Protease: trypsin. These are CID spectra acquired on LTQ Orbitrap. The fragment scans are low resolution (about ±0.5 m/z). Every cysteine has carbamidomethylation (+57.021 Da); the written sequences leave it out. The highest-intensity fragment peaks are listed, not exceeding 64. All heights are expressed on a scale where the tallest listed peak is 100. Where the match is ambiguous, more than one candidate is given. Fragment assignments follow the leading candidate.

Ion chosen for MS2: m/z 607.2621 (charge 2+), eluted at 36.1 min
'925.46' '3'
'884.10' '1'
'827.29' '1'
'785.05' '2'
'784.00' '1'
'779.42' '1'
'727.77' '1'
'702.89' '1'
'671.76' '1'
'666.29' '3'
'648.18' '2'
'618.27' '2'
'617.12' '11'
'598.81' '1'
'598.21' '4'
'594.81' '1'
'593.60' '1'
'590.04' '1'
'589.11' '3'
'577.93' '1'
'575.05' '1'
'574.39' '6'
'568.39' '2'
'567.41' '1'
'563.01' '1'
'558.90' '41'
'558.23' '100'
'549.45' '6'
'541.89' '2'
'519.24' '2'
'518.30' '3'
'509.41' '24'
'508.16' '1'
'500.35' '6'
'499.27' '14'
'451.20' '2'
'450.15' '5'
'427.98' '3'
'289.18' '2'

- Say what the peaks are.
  {"y5": 499.27, "y6 +S[Phospho]": 666.29, "b7": 925.46, "y6-H3PO4": 568.39, "b4-H3PO4": 450.15, "b5-H3PO4": 617.12, "b7-H3PO4": 827.29, "p-H3PO4++": 558.23, "p-H2O++": 598.21, "b4-H3PO4 M+1": 451.20, "y5 M+1": 500.35, "b5-H3PO4 M+1": 618.27}

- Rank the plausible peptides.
  1. [Gln->pyro-Glu]-QRS[Phospho]LS[Phospho]PLGGR - 0.99

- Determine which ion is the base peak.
  m/z 558.23 is due to p-H3PO4++, that is, the whole peptide after loss of phosphoric acid.

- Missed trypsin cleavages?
  1 altogether: after R2.